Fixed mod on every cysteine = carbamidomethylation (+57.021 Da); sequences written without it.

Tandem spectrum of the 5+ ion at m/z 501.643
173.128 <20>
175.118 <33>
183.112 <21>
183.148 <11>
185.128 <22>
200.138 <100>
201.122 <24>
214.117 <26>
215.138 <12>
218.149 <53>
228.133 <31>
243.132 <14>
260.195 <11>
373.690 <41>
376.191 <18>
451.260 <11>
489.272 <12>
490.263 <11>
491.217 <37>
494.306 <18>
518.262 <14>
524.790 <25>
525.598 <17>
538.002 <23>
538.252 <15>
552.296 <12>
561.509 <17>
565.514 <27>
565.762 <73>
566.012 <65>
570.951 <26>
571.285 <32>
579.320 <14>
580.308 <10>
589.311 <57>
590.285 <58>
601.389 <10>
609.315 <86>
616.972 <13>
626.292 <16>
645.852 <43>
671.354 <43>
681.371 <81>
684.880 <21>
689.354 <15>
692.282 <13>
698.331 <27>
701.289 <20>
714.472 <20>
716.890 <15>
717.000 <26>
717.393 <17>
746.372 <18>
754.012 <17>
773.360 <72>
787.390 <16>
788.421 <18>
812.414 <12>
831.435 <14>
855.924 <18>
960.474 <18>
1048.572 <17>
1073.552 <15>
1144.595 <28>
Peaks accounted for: {"175.118": "y(1)", "552.296": "y(4)", "609.315": "y(5)", "746.372": "y(6)", "373.690": "y(6)(2+)", "787.390": "y(14)(2+)", "855.924": "y(15)(2+)", "570.951": "y(15)(3+)", "717.000": "y(19)(3+)", "228.133": "b(3)", "200.138": "a(3)", "571.285": "y(15)(3+) iso1"}
Proposed peptide: AGVQGDEHHGGRDLESLHGFVMR
Conf.: 90%
Other possibilities: none in contention
Intensity explained: 25%; Cleavages seen: 8 of 22; Protein match: protein disulfide-isomerase (TXNDC5, A0A671VRA8); Residues: 406-428; Species: Sparus aurata; Neutral mass: 2503.179 Da

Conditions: Organism of origin: Sparus aurata. The sample: material: skin mucus; treatment: hypoxia. The protease here was trypsin. The spectra were recorded on Q Exactive.